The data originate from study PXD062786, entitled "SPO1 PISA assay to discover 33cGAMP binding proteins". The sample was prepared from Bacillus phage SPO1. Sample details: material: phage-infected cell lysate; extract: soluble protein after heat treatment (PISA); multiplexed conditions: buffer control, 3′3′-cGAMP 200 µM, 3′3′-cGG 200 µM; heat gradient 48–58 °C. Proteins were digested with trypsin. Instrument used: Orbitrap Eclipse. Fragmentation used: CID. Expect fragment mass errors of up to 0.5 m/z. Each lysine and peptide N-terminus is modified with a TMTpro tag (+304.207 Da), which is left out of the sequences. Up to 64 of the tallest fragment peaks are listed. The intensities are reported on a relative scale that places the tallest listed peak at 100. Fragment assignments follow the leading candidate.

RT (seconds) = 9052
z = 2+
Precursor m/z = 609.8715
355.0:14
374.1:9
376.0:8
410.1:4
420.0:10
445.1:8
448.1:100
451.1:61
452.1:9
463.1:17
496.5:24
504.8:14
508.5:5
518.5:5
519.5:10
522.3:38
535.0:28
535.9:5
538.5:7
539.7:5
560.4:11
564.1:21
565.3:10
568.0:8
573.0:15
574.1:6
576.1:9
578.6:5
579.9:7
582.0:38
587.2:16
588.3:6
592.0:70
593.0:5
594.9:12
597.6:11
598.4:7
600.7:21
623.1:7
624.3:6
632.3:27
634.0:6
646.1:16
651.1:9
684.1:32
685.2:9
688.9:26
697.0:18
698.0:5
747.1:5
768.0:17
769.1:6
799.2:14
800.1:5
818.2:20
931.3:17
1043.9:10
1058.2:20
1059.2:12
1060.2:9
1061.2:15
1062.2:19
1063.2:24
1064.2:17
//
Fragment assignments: 684.1 is y6, 799.2 is y7, 420.0 is b1, 535.0 is b2, 634.0 is b3, 747.1 is b4, 818.2 is b5, 931.3 is b6, 600.7 is p-H2O²⁺, 535.9 is b2 M+1, 685.2 is y6 M+1
Matches:
1. DDVLAILR | 90%
Modified residues: only the fixed ones | Matched intensity: 16%